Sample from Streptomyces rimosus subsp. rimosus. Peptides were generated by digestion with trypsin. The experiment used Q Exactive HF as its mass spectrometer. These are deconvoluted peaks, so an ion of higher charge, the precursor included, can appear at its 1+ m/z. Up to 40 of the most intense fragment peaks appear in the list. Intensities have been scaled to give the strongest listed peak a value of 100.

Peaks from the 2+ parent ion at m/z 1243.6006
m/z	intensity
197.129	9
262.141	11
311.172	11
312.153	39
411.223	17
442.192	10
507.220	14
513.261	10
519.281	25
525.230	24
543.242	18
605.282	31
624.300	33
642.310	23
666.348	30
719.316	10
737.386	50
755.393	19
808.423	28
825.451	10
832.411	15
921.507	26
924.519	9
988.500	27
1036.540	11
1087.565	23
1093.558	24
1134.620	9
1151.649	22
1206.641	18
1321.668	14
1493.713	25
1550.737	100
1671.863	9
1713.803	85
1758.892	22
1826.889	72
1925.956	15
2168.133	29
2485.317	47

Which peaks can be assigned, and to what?
262.141 [y2+ +DK], 519.281 [y5+ +SAV], 666.348 [y6+ +F], 737.386 [y7+ +A], 808.423 [y8+ +A], 921.507 [y9+ +L], 1036.540 [y10+ +D], 1093.558 [y11+ +G], 1206.641 [y12+ +L], 1321.668 [y13+ +D], 1493.713 [y15+ +GD], 1550.737 [y16+ +G], 1713.803 [y17+ +Y], 1826.889 [y18+ +L], 1925.956 [y19+ +V], 442.192 [b5-H2O+], 543.242 [b6-H2O+], 642.310 [b7-H2O+], 755.393 [b8-H2O+]

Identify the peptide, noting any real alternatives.
ETGATTVLYGGDDLGDLAAFSAVDK
Estimated probability: 0.99
Alternative assignments: nothing close